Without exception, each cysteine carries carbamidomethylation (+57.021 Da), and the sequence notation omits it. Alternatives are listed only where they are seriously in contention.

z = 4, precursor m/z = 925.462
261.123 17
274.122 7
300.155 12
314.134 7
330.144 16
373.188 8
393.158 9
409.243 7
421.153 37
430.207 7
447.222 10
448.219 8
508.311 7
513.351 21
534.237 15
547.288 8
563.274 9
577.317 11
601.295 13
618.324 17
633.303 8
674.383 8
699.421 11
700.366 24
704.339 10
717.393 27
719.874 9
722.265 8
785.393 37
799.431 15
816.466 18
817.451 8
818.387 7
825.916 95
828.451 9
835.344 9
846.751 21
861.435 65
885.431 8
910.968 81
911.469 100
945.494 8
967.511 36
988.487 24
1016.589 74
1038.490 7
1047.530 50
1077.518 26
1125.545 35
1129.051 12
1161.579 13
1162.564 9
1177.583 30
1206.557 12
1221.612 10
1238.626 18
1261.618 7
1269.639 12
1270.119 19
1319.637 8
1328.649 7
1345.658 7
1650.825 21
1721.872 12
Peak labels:
261.123	int(PY)
274.122	int(CI)
314.134	int(TDP)
373.188	int(CIV)
421.153	int(PYC)
513.351	y4
534.237	int(PYCI)
563.274	y9++
601.295	b5-NH3
618.324	b5
633.303	int(PYCIV)
699.421	y6
700.366	b6-NH3
704.339	int(PYCIVA)
717.393	b6
719.874	y12++
785.393	y20+++
799.431	b7-NH3
816.466	b7
825.916	y14++
828.451	y7
846.751	y22+++
861.435	y15++
910.968	y16++
911.469	y16++ 13C
945.494	b8
967.511	y17++
988.487	y8
1047.530	y18++
1125.545	y9
1129.051	y19++
1161.579	b10
1162.564	y30+++
1177.583	y20++
1221.612	y10-NH3
1238.626	y10
1269.639	y22++
1328.649	b12-NH3
1345.658	b12
1650.825	y14
1721.872	y15
ID: [+43.0058]-AVEFKVVETDPSPYCIVAPDTVIHCEGEPIKR
Conf.: strong
Chemical formula: C163H256N42O52S2
Monoisotopic mass: 3697.8120 Da
Bond coverage: 20 of 31
Source protein: Transitional endoplasmic reticulum ATPase (VCP, P55072)
Position in protein: 160-191
Protein's organism: Homo sapiens
Measured neutral mass: 3697.819 Da

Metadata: The sample was obtained from Homo sapiens. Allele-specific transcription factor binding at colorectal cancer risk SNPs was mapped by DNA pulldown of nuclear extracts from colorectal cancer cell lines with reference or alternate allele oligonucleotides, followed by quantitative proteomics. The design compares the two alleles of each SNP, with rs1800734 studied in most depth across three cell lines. Conditions of this sample: strain: LoVo. The enzyme used for digestion was trypsin. Fragmentation type: HCD.